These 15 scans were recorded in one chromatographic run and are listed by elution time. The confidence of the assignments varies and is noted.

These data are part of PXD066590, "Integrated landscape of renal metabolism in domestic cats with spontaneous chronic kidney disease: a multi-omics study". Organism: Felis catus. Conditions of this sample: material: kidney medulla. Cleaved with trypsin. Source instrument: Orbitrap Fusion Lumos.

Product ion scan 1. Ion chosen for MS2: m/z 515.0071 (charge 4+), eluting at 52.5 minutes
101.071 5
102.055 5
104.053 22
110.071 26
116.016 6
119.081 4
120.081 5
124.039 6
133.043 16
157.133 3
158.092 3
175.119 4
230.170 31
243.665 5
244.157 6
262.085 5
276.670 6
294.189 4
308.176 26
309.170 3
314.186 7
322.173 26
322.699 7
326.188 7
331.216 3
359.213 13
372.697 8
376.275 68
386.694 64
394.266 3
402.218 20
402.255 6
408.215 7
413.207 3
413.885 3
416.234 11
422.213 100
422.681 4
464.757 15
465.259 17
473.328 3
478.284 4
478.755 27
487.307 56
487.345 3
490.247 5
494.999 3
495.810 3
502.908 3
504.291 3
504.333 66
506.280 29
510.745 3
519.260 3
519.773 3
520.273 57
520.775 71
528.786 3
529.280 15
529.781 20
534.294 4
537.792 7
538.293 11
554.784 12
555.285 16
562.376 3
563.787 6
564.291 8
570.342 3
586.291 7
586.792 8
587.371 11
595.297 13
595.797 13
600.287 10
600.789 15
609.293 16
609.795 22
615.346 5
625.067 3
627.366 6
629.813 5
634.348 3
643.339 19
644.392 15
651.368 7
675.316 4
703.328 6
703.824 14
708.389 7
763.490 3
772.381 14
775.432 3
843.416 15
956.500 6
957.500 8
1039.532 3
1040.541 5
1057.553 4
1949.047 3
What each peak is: 376.275 y1 | 504.333 y2 | 651.368 y3 | 326.188 y3²⁺ | 708.389 y4 | 359.213 b1 | 506.280 b2 | 643.339 b3 | 322.173 b3²⁺ | 772.381 b4 | 386.694 b4²⁺ | 843.416 b5 | 422.213 b5²⁺ | 956.500 b6 | 478.755 b6²⁺ | 1057.553 b7 | 529.280 b7²⁺ | 609.293 b8²⁺ | 703.328 b10²⁺ | 487.307 y2-NH3 | 244.157 y2-NH3²⁺ | 587.371 y3-CH4SO | 634.348 y3-NH3 | 294.189 y3-CH4SO²⁺ | 644.392 y4-CH4SO | 775.432 y5-CH4SO | 413.207 b5-H2O²⁺ | 1039.532 b7-H2O | 520.273 b7-H2O²⁺ | 600.287 b8-H2O²⁺ | 331.216 a1 | 478.284 a2 | 615.346 a3 | 262.085 internal TC(cam) | 101.071 imm. Q | 102.055 imm. E | 104.053 imm. M | 110.071 imm. H | 120.081 imm. F | 133.043 imm. C(cam) | 230.170 cleaved tag | 520.775 b7-H2O²⁺+i | 529.781 b7²⁺+i | 600.789 b8-H2O²⁺+i | 609.795 b8²⁺+i | 703.824 b10²⁺+i | 957.500 b6+i | 1040.541 b7-H2O+i
Proposed peptides:
1) (tmt)-EFHEAITC(cam)MGM(ox)QK(tmt) via the M+1 peak: almost certain

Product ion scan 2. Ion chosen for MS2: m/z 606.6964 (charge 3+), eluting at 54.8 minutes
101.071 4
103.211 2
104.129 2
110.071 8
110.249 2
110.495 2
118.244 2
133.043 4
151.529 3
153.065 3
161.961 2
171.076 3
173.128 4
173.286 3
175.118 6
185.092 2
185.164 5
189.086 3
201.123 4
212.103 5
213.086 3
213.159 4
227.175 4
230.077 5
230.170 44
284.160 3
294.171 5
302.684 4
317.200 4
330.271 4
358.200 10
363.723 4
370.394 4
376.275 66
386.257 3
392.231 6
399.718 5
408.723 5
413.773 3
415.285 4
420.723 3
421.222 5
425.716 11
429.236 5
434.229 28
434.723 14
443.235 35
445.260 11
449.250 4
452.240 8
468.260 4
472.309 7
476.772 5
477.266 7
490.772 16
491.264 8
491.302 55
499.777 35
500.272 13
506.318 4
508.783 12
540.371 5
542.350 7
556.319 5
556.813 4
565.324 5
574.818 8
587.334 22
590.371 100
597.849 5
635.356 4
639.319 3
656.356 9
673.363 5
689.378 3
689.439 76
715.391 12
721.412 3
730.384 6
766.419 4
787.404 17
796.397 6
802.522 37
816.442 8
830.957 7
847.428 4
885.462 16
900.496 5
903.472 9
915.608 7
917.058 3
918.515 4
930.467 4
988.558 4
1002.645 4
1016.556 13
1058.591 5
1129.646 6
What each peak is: 376.275 y1 | 491.302 y2 | 590.371 y3 | 689.439 y4 | 802.522 y5 | 915.608 y6 | 1002.645 y7 | 415.285 b2 | 472.309 b3 | 587.334 b4 | 294.171 b4²⁺ | 715.391 b5 | 358.200 b5²⁺ | 816.442 b6 | 408.723 b6²⁺ | 903.472 b7 | 452.240 b7²⁺ | 1016.556 b8 | 508.783 b8²⁺ | 1129.646 b9 | 565.324 b9²⁺ | 399.718 b6-H2O²⁺ | 885.462 b7-H2O | 443.235 b7-H2O²⁺ | 499.777 b8-H2O²⁺ | 500.272 b8-NH3²⁺ | 556.319 b9-H2O²⁺ | 556.813 b9-NH3²⁺ | 330.271 a1 | 988.558 a8 | 171.076 internal TS-H2O | 173.128 internal SL-CO | 185.164 internal LV-CO | 189.086 internal TS | 201.123 internal SL | 213.159 internal LV | 227.175 internal LL | 230.077 internal GGD | 101.071 imm. Q | 230.170 cleaved tag
Proposed peptides:
1) K(tmt)GGDQTSLLVVDK(tmt): highly likely
2) (tmt)-KGGDQTSLLVVDK(tmt): less likely
Positional isomers that this scan does not fully resolve.

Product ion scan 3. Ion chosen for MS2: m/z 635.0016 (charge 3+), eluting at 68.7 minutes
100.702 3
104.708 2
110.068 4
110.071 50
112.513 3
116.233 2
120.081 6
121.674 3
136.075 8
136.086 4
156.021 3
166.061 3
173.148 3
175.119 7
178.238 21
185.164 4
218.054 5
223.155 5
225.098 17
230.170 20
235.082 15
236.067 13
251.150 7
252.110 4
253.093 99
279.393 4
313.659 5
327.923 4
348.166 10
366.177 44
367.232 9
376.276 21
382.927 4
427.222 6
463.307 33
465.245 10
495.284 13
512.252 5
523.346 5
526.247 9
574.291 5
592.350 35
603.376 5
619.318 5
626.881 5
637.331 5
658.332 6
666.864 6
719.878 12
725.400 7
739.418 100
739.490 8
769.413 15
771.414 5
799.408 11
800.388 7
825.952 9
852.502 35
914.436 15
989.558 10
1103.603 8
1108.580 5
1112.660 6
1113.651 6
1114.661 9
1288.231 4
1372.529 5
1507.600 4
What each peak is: 376.276 y1 | 463.307 y2 | 592.350 y3 | 739.418 y4 | 852.502 y5 | 989.558 y6 | 495.284 y6²⁺ | 1103.603 y7 | 719.878 y10²⁺ | 769.413 y11²⁺ | 825.952 y12²⁺ | 253.093 b2 | 366.177 b3 | 465.245 b4 | 637.331 b6 | 800.388 b7 | 914.436 b8 | 526.247 b9²⁺ | 223.155 y2-H2O²⁺ | 235.082 b2-H2O | 348.166 b3-H2O | 619.318 b6-H2O | 225.098 a2 | 251.150 internal HL | 252.110 internal NH | 110.071 imm. H | 120.081 imm. F | 136.075 imm. Y | 230.170 cleaved tag
Proposed peptides:
1) DHLVTAYNHLFESK(tmt): almost certain

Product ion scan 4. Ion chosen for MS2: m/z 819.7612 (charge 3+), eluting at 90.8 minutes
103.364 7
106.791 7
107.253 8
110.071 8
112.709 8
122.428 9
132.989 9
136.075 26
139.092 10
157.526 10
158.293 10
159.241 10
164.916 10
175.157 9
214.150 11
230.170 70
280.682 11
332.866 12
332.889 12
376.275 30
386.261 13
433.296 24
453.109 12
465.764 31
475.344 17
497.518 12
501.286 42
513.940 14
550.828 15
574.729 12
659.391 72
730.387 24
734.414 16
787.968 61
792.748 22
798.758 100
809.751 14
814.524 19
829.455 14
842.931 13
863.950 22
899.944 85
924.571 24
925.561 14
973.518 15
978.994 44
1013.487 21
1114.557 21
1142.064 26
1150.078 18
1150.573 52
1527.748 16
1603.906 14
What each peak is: 376.275 y1 | 433.296 y2 | 659.391 y4 | 465.764 y6²⁺ | 978.994 y16²⁺ | 386.261 b2 | 501.286 b3 | 730.387 b6 | 829.455 b7 | 973.518 b9 | 1527.748 b13 | 899.944 b15²⁺ | 136.075 imm. Y | 230.170 cleaved tag
Proposed peptides:
1) (tmt)-GVN(deam)TGAVGSYIYDRDPEGK(tmt): almost certain

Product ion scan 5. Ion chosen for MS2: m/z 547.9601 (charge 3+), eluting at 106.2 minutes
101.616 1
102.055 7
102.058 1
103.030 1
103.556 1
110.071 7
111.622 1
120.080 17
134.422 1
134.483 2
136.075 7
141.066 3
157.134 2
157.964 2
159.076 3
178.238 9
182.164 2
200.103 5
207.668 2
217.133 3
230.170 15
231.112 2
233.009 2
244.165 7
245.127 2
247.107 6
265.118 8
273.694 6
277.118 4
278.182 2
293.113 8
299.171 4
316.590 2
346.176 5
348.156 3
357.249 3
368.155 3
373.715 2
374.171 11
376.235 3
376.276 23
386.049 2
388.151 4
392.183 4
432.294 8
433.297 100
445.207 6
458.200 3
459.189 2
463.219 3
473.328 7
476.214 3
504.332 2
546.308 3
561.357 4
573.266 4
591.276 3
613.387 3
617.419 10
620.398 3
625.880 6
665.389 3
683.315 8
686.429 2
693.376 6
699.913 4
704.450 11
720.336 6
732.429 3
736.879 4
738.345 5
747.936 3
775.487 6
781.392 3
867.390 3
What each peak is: 376.276 y1 | 433.297 y2 | 273.694 y3²⁺ | 617.419 y4 | 704.450 y5 | 775.487 y6 | 293.113 b2 | 392.183 b3 | 463.219 b4 | 591.276 b5 | 738.345 b6 | 867.390 b7 | 374.171 b3-H2O | 445.207 b4-H2O | 573.266 b5-H2O | 720.336 b6-H2O | 102.055 a1 | 265.118 a2 | 141.066 internal AS-H2O | 159.076 internal AS | 200.103 internal AQ | 277.118 internal FE | 299.171 internal VAQ | 348.156 internal FEA | 476.214 internal AQFE | 120.080 imm. F | 136.075 imm. Y | 230.170 cleaved tag
Proposed peptides:
1) EYVAQFEASALGK(tmt): almost certain

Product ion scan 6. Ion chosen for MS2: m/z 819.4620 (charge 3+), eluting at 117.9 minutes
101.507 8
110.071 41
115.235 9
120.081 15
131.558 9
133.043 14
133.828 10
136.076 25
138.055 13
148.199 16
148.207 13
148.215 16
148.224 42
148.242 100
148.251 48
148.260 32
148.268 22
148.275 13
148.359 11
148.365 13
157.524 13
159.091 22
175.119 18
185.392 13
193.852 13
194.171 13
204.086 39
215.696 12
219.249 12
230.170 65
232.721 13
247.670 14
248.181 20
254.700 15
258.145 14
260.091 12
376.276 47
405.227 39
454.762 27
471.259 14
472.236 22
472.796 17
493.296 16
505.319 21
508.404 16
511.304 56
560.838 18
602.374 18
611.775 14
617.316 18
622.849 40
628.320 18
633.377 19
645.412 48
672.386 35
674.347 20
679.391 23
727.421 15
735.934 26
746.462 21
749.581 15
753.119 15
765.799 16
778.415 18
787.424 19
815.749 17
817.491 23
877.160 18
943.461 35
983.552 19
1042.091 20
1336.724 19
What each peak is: 376.276 y1 | 505.319 y2 | 633.377 y3 | 746.462 y4 | 817.491 y5 | 1336.724 y9 | 672.386 b4 | 405.227 b5²⁺ | 454.762 b6²⁺ | 511.304 b7²⁺ | 560.838 b8²⁺ | 110.071 imm. H | 136.076 imm. Y | 230.170 cleaved tag
Proposed peptides:
1) (tmt)-SNIQHVLVYENLALQEK(tmt): highly likely

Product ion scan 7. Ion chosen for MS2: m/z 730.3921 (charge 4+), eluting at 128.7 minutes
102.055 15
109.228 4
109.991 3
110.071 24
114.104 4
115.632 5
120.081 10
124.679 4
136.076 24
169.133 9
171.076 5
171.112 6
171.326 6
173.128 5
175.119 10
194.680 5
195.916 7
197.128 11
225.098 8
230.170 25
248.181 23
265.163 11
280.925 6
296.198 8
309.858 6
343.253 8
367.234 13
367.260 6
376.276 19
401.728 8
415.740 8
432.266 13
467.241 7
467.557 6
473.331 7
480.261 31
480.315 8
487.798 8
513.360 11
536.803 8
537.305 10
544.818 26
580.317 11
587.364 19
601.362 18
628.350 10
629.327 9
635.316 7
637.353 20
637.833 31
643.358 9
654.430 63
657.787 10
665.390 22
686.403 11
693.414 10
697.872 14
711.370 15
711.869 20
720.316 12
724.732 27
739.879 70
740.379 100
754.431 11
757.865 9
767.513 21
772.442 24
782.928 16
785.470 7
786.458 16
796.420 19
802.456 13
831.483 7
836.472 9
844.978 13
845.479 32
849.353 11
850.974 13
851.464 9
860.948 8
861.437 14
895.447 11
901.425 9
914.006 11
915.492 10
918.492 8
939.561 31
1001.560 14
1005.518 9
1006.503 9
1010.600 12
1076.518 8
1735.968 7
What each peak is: 175.119 y1 | 654.430 y6 | 767.513 y7 | 939.561 y9 | 1010.600 y10 | 693.414 b4 | 415.740 b5²⁺ | 480.261 b6²⁺ | 536.803 b7²⁺ | 580.317 b8²⁺ | 637.833 b9²⁺ | 711.370 b10²⁺ | 739.879 b11²⁺ | 796.420 b12²⁺ | 860.948 b13²⁺ | 1076.518 b18²⁺ | 915.492 b24³⁺ | 895.447 b14-H2O²⁺ | 296.198 internal PVV | 367.234 internal PVVA | 480.315 internal PVVAI | 102.055 imm. E | 110.071 imm. H | 120.081 imm. F | 230.170 cleaved tag | 537.305 b7²⁺+i | 711.869 b10²⁺+i | 740.379 b11²⁺+i
Proposed peptides:
1) K(tmt)TFSHELSDFGLESTAGDIPVVAIR: more likely than not
2) (tmt)-KTFSHELSDFGLESTAGDIPVVAIR: less likely
Positional isomers that this scan does not fully resolve.

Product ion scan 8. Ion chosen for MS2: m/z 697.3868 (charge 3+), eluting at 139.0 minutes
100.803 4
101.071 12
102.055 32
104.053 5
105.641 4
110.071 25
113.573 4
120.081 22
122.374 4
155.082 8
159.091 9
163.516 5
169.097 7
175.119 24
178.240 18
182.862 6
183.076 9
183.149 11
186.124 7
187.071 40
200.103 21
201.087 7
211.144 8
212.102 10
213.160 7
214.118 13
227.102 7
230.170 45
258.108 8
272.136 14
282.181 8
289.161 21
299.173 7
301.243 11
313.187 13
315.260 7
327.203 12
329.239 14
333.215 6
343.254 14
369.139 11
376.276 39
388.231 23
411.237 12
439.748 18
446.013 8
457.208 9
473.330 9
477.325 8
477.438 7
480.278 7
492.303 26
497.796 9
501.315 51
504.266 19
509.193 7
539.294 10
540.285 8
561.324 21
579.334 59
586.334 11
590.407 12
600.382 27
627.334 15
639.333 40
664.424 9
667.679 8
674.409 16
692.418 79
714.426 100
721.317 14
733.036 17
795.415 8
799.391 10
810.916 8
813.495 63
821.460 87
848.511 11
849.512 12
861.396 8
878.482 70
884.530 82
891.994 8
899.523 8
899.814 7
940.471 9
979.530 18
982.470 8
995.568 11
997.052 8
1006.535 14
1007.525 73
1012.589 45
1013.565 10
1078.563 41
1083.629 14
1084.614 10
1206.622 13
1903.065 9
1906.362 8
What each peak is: 175.119 y1 | 289.161 y2 | 388.231 y3 | 501.315 y4 | 600.382 y5 | 714.426 y6 | 813.495 y7 | 884.530 y8 | 1012.589 y9 | 1083.629 y10 | 329.239 b1 | 492.303 b2 | 579.334 b3 | 692.418 b4 | 821.460 b5 | 878.482 b6 | 1007.525 b7 | 1078.563 b8 | 1206.622 b9 | 272.136 y2-NH3 | 995.568 y9-NH3 | 561.324 b3-H2O | 674.409 b4-H2O | 301.243 a1 | 664.424 a4 | 979.530 a7 | 183.076 internal EA-H2O | 186.124 internal VN-CO | 187.071 internal Q(deam)G | 200.103 internal AQ | 201.087 internal EA | 213.160 internal VL | 214.118 internal VN | 258.108 internal GEA | 299.173 internal QAV | 313.187 internal VNV | 327.203 internal NVL | 101.071 imm. Q | 102.055 imm. E | 230.170 cleaved tag
Proposed peptides:
1) (tmt)-VYSLQ(deam)GEAQAVNVLVNR: almost certain

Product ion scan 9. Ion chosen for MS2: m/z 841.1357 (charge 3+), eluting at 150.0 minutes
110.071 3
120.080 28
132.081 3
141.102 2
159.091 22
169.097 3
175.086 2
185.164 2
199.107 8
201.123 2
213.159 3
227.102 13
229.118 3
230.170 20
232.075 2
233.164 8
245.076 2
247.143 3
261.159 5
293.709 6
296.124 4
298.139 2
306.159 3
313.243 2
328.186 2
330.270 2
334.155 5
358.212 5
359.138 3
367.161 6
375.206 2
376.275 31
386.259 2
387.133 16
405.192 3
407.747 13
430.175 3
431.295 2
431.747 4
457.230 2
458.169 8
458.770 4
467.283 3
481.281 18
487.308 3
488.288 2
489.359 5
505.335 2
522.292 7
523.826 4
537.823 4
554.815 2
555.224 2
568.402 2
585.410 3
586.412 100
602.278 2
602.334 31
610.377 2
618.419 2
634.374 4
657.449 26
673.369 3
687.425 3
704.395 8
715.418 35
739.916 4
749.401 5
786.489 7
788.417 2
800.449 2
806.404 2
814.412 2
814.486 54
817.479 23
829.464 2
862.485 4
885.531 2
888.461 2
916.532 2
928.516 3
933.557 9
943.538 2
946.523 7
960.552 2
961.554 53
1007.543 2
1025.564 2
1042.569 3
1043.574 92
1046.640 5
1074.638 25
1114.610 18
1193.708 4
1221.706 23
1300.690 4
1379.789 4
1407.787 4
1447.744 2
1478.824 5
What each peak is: 376.275 y1 | 489.359 y2 | 586.412 y3 | 293.709 y3²⁺ | 657.449 y4 | 817.479 y5 | 946.523 y6 | 1043.574 y7 | 522.292 y7²⁺ | 1114.610 y8 | 1300.690 y9 | 487.308 b2 | 602.334 b3 | 715.418 b4 | 358.212 b4²⁺ | 814.486 b5 | 407.747 b5²⁺ | 961.554 b6 | 481.281 b6²⁺ | 1074.638 b7 | 537.823 b7²⁺ | 1221.706 b8 | 1407.787 b9 | 704.395 b9²⁺ | 1478.824 b10 | 739.916 b10²⁺ | 568.402 y3-H2O | 800.449 y5-NH3 | 928.516 y6-H2O | 1025.564 y7-H2O | 943.538 b6-H2O | 330.270 a1 | 687.425 a4 | 786.489 a5 | 933.557 a6 | 1046.640 a7 | 1193.708 a8 | 1379.789 a9 | 141.102 internal AP-CO | 169.097 internal AP | 185.164 internal LV-CO | 199.107 internal PE-CO | 201.123 internal DL-CO | 213.159 internal LV | 227.102 internal PE | 229.118 internal DL | 232.075 internal C(cam)A | 233.164 internal FI-CO | 245.076 internal ED | 247.143 internal VF | 261.159 internal FI | 298.139 internal APE | 306.159 internal FW-CO | 328.186 internal DLV | 334.155 internal FW | 387.133 internal PEC(cam) | 405.192 internal FWA | 457.230 internal EDLV | 458.169 internal APEC(cam) | 555.224 internal PEC(cam)AP | 120.080 imm. F | 159.091 imm. W | 230.170 cleaved tag
Proposed peptides:
1) K(tmt)EDLVFIFWAPEC(cam)APLK(tmt): almost certain

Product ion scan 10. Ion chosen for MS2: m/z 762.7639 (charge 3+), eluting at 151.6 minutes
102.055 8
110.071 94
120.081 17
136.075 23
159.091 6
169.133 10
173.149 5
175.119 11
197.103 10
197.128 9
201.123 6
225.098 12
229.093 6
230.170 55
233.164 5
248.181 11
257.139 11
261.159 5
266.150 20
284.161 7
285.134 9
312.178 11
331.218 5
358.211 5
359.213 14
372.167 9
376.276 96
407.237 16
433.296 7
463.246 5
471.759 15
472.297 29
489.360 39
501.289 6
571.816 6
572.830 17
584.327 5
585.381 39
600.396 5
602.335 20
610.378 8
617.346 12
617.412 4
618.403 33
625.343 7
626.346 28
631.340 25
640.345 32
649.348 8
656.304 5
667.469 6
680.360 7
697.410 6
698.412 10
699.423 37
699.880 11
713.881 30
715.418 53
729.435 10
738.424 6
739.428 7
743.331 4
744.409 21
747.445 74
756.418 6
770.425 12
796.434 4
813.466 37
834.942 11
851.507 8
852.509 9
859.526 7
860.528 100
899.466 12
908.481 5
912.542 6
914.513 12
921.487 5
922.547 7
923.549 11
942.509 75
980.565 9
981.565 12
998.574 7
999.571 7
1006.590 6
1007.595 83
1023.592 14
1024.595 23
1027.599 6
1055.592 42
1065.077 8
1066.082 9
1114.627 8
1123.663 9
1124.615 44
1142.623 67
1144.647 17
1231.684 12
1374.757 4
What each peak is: 175.119 y1 | 312.178 y2 | 625.343 y5 | 738.424 y6 | 851.507 y7 | 922.547 y8 | 1023.592 y9 | 359.213 b1 | 501.289 b3 | 602.335 b4 | 715.418 b5 | 998.574 b8 | 584.327 b4-H2O | 697.410 b5-H2O | 980.565 b8-H2O | 331.218 a1 | 102.055 imm. E | 110.071 imm. H | 136.075 imm. Y | 230.170 cleaved tag | 626.346 y5+i | 698.412 b5-H2O+i | 739.428 y6+i | 852.509 y7+i | 923.549 y8+i | 981.565 b8-H2O+i | 999.571 b8+i | 1024.595 y9+i
Proposed peptides:
1) (tmt)-EAATLPVSYVTAILALEHR via the M+3 peak: highly likely

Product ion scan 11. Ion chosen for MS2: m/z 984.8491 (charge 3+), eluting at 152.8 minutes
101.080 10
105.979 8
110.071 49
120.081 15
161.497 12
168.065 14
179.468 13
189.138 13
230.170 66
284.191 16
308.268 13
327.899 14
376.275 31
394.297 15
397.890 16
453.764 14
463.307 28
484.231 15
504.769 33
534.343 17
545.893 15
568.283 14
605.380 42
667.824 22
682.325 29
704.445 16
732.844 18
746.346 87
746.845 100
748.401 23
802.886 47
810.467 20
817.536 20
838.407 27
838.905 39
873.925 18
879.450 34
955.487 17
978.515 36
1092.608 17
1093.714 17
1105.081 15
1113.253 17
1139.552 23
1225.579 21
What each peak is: 376.275 y1 | 463.307 y2 | 534.343 y3 | 605.380 y4 | 704.445 y5 | 817.536 y6 | 748.401 b4 | 879.450 b5 | 978.515 b6 | 1225.579 b8 | 746.346 b10²⁺ | 802.886 b11²⁺ | 838.407 b12²⁺ | 873.925 b13²⁺ | 110.071 imm. H | 120.081 imm. F | 230.170 cleaved tag | 746.845 b10²⁺+i | 838.905 b12²⁺+i
Proposed peptides:
1) (tmt)-FEELMVC(cam)SHEIAASTAQ(deam)LVAASK(tmt) via the M+1 peak: more likely than not
2) (tmt)-FEELMVC(cam)SHEIAASTAQLVAASK(tmt) via the M+2 peak: less likely
Either deamidation, or the instrument picked a heavier isotope.

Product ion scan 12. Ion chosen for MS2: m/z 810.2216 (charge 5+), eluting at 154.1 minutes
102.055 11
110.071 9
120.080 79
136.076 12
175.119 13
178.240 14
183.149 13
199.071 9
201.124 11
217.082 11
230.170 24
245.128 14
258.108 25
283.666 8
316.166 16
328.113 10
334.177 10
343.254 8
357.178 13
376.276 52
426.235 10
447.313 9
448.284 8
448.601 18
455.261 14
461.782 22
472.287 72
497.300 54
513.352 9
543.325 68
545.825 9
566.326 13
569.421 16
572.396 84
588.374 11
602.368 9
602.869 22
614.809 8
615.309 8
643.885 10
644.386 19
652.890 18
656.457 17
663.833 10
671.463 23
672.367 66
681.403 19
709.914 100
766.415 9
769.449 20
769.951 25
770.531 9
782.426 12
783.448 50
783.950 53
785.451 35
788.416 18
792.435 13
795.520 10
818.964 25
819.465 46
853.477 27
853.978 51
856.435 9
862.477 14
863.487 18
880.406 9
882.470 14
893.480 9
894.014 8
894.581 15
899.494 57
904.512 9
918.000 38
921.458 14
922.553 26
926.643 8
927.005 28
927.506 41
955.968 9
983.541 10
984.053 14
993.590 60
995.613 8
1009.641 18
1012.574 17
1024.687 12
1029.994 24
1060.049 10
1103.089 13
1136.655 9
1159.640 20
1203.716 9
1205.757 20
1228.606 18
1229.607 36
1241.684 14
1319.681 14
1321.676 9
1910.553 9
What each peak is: 175.119 y1 | 472.287 y4 | 543.325 y5 | 672.367 y6 | 785.451 y7 | 899.494 y8 | 1012.574 y9 | 1159.640 y10 | 1319.681 y11 | 343.254 b1 | 569.421 b3 | 656.457 b4 | 922.553 b6 | 461.782 b6²⁺ | 993.590 b7 | 497.300 b7²⁺ | 545.825 b8²⁺ | 602.368 b9²⁺ | 652.890 b10²⁺ | 681.403 b11²⁺ | 709.914 b12²⁺ | 783.448 b13²⁺ | 818.964 b14²⁺ | 862.477 b15²⁺ | 927.005 b16²⁺ | 983.541 b17²⁺ | 455.261 y4-NH3 | 882.470 y8-NH3 | 643.885 b10-H2O²⁺ | 853.477 b15-H2O²⁺ | 918.000 b16-H2O²⁺ | 199.071 internal SE-H2O | 201.124 internal IS | 217.082 internal SE | 258.108 internal QE | 357.178 internal VQE | 426.235 internal PLTGG | 102.055 imm. E | 110.071 imm. H | 120.080 imm. F | 230.170 cleaved tag | 602.869 b9²⁺+i | 644.386 b10-H2O²⁺+i | 783.950 b13²⁺+i | 819.465 b14²⁺+i | 853.978 b15-H2O²⁺+i | 927.506 b16²⁺+i
Proposed peptides:
1) (tmt)-LLISHEAPLTGGFASEISSTVQEEC(cam)FLNLEAPISR via the M+2 peak: almost certain

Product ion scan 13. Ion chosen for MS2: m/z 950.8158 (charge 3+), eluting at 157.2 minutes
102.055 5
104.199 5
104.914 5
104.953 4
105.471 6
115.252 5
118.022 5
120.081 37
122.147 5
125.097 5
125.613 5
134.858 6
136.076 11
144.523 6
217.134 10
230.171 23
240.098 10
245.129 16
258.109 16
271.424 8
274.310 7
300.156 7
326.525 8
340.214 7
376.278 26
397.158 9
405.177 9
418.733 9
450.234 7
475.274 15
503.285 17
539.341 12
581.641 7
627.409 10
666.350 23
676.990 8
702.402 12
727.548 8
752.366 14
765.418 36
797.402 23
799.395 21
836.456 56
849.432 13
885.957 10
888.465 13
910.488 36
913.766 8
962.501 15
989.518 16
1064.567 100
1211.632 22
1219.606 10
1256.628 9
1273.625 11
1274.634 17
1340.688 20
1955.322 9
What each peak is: 376.278 y1 | 539.341 y2 | 702.402 y3 | 888.465 y5 | 989.518 y6 | 1219.606 y8 | 797.402 b4 | 910.488 b5 | 1273.625 b8 | 102.055 imm. E | 120.081 imm. F | 136.076 imm. Y | 230.171 cleaved tag | 1274.634 b8+i
Proposed peptides:
1) (tmt)-FYQEIFESPFLTETGEYYK(tmt) via the M+1 peak: almost certain

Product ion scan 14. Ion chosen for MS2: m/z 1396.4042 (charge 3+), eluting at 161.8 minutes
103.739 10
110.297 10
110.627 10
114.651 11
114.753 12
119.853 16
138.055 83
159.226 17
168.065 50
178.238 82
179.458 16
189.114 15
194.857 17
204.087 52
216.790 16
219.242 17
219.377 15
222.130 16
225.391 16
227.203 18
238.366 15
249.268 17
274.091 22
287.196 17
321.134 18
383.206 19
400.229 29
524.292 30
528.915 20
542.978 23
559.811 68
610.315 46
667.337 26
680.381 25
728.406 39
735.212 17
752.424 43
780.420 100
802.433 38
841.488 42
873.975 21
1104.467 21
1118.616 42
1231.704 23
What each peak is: 400.229 y3 | 728.406 y7 | 841.488 y8 | 610.315 b3 | 667.337 b4 | 780.420 b5 | 524.292 b8²⁺ | 1118.616 b9 | 559.811 b9²⁺ | 1231.704 b10 | 680.381 b11²⁺ | 383.206 y3-NH3 | 752.424 a5
Proposed peptides:
1) (tmt)-QHDGLPGLAIQWGAVGDVGIVLESMGSNDVVIGGTLPQR via the M+2 peak: highly likely

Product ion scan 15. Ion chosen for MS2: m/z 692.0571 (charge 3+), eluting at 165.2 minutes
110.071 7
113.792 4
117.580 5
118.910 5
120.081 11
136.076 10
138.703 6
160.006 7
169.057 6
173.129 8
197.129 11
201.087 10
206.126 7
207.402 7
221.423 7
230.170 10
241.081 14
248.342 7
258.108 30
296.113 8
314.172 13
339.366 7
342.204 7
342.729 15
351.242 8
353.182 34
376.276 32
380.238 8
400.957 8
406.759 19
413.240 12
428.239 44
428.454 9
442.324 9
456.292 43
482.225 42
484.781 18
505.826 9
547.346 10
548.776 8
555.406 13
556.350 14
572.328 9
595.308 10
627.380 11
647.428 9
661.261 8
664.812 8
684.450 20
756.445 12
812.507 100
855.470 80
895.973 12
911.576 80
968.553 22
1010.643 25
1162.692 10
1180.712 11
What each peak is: 442.324 b2 | 555.406 b3 | 684.450 b4 | 812.507 b5 | 911.576 b6 | 1010.643 b7 | 201.087 y2-H2O | 1180.712 b9-H2O | 342.204 internal VLE | 230.170 cleaved tag
Proposed peptides:
1) (tmt)-LVLEQVVTSIASVADTAE: highly likely